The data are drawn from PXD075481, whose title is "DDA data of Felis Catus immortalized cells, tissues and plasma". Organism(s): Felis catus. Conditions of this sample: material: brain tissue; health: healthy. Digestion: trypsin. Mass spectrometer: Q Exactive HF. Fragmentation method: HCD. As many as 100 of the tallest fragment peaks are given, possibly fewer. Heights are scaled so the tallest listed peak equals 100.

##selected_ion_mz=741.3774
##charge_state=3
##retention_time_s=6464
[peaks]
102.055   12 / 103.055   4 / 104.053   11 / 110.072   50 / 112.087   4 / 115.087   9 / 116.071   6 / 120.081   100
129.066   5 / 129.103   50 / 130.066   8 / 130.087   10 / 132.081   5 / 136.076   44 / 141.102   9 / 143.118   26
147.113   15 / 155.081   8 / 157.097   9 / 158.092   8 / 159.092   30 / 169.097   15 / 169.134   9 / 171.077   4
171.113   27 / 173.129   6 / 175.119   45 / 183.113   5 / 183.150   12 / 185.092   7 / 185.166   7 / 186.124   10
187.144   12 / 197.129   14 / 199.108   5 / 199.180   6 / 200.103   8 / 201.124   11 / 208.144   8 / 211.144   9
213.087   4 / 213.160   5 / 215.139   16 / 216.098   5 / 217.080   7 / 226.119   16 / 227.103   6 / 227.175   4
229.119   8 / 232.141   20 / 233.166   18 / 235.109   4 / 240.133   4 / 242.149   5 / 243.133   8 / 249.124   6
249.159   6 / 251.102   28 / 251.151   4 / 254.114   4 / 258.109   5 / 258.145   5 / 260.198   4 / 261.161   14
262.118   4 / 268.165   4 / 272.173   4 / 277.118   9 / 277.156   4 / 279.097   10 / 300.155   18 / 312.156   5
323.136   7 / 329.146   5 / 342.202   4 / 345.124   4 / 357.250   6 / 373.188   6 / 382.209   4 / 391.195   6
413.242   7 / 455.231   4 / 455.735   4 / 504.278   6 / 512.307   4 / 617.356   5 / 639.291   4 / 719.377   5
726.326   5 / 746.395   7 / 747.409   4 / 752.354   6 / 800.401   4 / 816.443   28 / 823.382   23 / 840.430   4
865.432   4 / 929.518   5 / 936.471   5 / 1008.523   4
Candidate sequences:
* AVEIVAQEMVTDLPSSFEEK (0.99)
Modified residues: none
Formula: C97H156N22O35S
Calculated mass: 2221.0824 Da
Matched intensity: 32%
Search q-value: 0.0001
Protein match: Sterol carrier protein 2 (SCP2, A0ABI7ZBT2)
Protein's organism: Felis catus
Stretches of unproven order: A1-V2, A6-E8, M9-D12, S16-E19
Annotation: 102.055 is immonium E; 104.053 is immonium M; 120.081 is immonium F; 129.103 is y1-18; 130.066 is y2-17^2; 130.087 is y1-17; 143.118 is a2; 147.113 is y1; 171.113 is b2; 258.145 is y2-18; 300.155 is b3; 329.146 is internal AQE; 342.202 is internal VEI; 413.242 is b4; 512.307 is b5; 639.291 is y5; 726.326 is y6; 823.382 is y7; 840.430 is b8; 936.471 is y8